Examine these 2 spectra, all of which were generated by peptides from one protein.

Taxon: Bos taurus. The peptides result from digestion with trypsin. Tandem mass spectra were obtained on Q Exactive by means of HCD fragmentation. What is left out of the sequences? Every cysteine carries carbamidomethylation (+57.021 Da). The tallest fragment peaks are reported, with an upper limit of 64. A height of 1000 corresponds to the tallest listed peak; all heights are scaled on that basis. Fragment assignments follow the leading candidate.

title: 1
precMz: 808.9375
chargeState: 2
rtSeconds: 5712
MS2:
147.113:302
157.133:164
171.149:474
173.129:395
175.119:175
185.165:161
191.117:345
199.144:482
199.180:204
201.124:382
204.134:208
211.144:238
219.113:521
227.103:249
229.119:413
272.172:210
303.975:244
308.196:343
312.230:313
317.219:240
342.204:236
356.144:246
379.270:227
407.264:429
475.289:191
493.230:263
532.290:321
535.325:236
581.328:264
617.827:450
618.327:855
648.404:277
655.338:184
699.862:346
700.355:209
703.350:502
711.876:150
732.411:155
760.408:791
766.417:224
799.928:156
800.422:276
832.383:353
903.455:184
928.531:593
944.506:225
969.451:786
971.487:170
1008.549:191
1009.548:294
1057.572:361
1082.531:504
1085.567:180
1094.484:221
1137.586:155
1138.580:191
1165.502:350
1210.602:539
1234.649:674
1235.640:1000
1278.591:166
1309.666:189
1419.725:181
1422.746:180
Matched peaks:
mz,ion
760.408,y13++
969.451,y8
1210.602,y10
1082.531,y9
703.350,y6
407.264,b4
1057.572,a10
832.383,y7
308.196,b3
532.290,y4
648.404,b6
800.422,precursor-NH3++
535.325,b5
379.270,a4
272.172,y2
1309.666,y11
655.338,y11++
1422.746,y12
1085.567,b10
175.119,y1
799.928,precursor-H2O++
711.876,y12++
Rank 1: PPLVQLHEGNPYPR 90%

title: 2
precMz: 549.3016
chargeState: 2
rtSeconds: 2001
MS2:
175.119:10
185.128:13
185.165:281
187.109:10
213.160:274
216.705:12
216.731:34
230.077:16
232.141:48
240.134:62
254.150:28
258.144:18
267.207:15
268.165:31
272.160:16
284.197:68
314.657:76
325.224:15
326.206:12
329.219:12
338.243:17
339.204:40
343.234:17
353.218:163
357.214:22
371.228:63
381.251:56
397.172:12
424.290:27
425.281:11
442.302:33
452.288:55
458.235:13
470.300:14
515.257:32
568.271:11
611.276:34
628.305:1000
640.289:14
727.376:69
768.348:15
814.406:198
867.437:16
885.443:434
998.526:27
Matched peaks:
mz,ion
628.305,y6
885.443,y9
185.165,a2
213.160,b2
814.406,y8
353.218,b4-H2O
314.657,y6++
727.376,y7
284.197,b3
371.228,b4
240.134,internal ASV-H2O
452.288,b5-H2O
232.141,y2
611.276,y6-NH3
442.302,a5
515.257,y5
254.150,internal LAS-H2O
998.526,y10
258.144,internal ASV
343.234,a4
272.160,internal LAS
867.437,y9-H2O
470.300,b5
458.235,y4
185.128,internal LA
397.172,internal P(+15.99)GPE
175.119,y1
187.109,internal SV
Rank 1: VLASVP(+15.99)GPEGR 90%

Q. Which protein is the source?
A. Collagen type XVIII alpha 1 chain (COL18A1, F1N6W9).